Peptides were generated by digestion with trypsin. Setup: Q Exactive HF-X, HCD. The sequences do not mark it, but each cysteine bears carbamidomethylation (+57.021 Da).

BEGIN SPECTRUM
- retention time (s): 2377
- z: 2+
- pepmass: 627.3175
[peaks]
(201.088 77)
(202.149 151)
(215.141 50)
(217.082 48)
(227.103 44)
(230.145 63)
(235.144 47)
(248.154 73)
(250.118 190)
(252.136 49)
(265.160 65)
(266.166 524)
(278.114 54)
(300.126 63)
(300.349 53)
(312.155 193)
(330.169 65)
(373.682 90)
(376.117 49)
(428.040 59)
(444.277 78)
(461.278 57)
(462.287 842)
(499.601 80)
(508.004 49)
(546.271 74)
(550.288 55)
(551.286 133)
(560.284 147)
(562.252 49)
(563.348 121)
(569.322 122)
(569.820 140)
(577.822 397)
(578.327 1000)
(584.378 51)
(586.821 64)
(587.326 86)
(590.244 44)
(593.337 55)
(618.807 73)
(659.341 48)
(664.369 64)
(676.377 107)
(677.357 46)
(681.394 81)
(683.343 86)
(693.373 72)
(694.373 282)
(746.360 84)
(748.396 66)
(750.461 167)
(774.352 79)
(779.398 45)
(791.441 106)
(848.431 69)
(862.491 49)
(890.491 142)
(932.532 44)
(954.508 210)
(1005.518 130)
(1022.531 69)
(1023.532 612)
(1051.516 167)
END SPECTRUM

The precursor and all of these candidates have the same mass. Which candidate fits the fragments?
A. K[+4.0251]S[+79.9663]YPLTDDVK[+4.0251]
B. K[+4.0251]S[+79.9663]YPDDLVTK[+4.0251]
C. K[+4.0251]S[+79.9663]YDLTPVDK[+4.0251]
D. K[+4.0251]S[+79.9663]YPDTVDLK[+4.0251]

Best fit: C
b and y ions matched: 3 for A, 3 for B, 5 for C and 3 for D.

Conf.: 99%
Annotated peaks:
- b2-98, 202.149
- LT internal, 215.141
- y2-18, 248.154
- y2, 266.166
- b2, 300.126
- PVD internal, 312.155
- DLT internal, 330.169
- y4-18, 444.277
- y4, 462.287
- precursor-98^2, 578.327
- precursor-17^2, 618.807
- b6-98, 694.373
- y7, 791.441
- b8-98, 890.491
- y8, 954.508
- b9-98, 1005.518
- y9-98, 1023.532